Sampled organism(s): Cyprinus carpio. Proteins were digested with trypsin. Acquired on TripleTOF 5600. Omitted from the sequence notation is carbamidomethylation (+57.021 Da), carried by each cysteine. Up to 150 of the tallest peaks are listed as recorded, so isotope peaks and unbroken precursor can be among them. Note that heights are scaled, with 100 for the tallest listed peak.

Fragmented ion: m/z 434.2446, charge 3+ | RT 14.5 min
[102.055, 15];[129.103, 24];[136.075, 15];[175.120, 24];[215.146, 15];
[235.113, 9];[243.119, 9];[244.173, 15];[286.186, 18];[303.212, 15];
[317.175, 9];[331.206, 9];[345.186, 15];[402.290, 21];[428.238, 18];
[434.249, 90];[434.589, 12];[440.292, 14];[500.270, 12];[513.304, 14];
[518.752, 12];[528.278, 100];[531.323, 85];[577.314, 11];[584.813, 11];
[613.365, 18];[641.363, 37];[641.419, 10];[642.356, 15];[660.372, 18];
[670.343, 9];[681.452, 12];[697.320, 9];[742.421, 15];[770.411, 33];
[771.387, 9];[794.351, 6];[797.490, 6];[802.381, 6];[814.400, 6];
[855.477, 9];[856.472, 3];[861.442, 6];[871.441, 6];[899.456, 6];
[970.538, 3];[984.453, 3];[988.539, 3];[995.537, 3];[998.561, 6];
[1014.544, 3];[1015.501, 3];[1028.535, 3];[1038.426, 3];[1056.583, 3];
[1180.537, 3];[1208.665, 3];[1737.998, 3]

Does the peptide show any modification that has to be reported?
No modification to report.

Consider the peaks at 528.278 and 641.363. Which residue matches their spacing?
Between the peaks lies a gap of 113.085, matching leucine or isoleucine (L/I), for which the residue mass is 113.084.

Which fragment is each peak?
528.278 (b4), 434.249 (parent 3+), 531.323 (y4), 641.363 (b5), 770.411 (b6), 175.120 (y1), 402.290 (y3), 660.372 (y5), 286.186 (y2-NH3), 428.238 (parent-H2O 3+), 613.365 (a5), 303.212 (y2), 642.356 (y5-H2O), 102.055 (immonium E), 899.456 (b7)

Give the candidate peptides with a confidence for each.
LREELEEVKR, probability 0.99

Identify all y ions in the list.
y1, y2, y3, y4 and y5.

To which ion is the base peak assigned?
m/z 528.278 = b4; the first 4 residues (LREE), charge 1+.

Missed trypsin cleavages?
Yes, 2; the enzyme did not cut after R2 and K9.